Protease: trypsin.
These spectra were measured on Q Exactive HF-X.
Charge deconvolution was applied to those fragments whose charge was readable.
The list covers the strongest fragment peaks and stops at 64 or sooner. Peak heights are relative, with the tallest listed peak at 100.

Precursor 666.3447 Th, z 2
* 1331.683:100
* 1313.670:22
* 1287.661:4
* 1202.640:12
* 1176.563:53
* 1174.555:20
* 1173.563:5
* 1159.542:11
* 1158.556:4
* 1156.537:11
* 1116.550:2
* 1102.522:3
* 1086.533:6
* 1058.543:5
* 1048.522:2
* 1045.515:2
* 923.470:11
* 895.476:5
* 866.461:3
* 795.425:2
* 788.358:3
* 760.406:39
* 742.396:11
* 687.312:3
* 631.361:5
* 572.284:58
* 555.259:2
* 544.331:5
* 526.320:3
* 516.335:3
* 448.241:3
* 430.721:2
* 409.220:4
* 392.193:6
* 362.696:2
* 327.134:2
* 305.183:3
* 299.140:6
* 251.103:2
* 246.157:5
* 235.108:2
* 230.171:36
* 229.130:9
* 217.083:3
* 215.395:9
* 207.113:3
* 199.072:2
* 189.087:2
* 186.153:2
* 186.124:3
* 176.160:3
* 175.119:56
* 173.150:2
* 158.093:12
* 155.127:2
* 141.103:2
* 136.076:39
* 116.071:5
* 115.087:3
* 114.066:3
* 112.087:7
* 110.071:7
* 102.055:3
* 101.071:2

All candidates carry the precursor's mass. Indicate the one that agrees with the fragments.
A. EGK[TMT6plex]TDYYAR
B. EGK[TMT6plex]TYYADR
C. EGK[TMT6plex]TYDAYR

Which one? A, EGK[TMT6plex]TDYYAR.

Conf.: very strong, 99%
Marked peaks:
* 175.119 = y1
* 246.157 = y2
* 409.220 = y3
* 572.284 = y4
* 687.312 = y5
* 788.358 = y6
* 1202.640 = y8
* 544.331 = b3
* 760.406 = b5
* 923.470 = b6
* 1086.533 = b7
* 158.093 = y1-17
* 229.130 = y2-17
* 392.193 = y3-17
* 555.259 = y4-17
* 526.320 = b3-18
* 742.396 = b5-18
* 102.055 = a1
* 516.335 = a3
* 895.476 = a6
* 1058.543 = a7
* 1331.683 = parent
* 189.087 = int. TD-28
* 199.072 = int. TD-18
* 207.113 = int. YA-28
* 217.083 = int. TD
* 235.108 = int. YA
* 299.140 = int. YY-28
* 327.134 = int. YY
* 631.361 = int. GK[TMT6plex]TD
* 112.087 = Imm-R-17
* 136.076 = Imm-Y
* 230.171 = cleaved tag